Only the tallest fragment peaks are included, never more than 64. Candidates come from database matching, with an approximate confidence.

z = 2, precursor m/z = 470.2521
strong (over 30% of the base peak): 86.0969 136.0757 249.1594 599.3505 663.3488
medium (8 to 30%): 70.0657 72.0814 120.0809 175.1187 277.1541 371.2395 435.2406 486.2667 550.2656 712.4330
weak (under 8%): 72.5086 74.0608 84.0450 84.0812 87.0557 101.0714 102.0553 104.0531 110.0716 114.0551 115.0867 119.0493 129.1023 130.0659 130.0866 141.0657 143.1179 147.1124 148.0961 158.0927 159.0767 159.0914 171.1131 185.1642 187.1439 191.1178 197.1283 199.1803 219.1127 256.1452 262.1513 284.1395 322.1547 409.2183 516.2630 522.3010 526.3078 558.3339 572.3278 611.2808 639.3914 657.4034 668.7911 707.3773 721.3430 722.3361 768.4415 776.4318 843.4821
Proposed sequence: YLLDLM(+15.99)R 99%
Molecular formula: C42H70N10O12S
Theoretical neutral mass: 938.4895 Da
Mass error: +0.1 ppm
Share of listed intensity explained: 68%
Measured neutral mass: 938.490 Da
Cleavage: one end was not made by the enzyme
Residues the ladder does not order: none
Explained peaks:
  175.1187 y1+
  322.1547 y2+
  435.2406 y3+
  550.2656 y4+
  663.3488 y5+
  776.4318 y6+
  277.1541 b2+
  158.0927 y1-NH3+
  371.2395 y3-CH4SO+
  486.2667 y4-CH4SO+
  599.3505 y5-CH4SO+
  712.4330 y6-CH4SO+
  249.1594 a2+
  86.0969 imm L/I
  104.0531 imm M
  136.0757 imm Y

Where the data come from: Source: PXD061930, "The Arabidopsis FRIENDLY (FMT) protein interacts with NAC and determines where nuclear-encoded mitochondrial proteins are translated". The origin of the sample is Arabidopsis thaliana. Sample conditions: material: seedlings; time: 8 days growth, 6 h biotin labelling; medium: liquid medium; extract: streptavidin-purified biotinylated proteins, on-bead trypsin digest. Proteolysis was carried out with trypsin. The instrument in this experiment was Q Exactive Plus.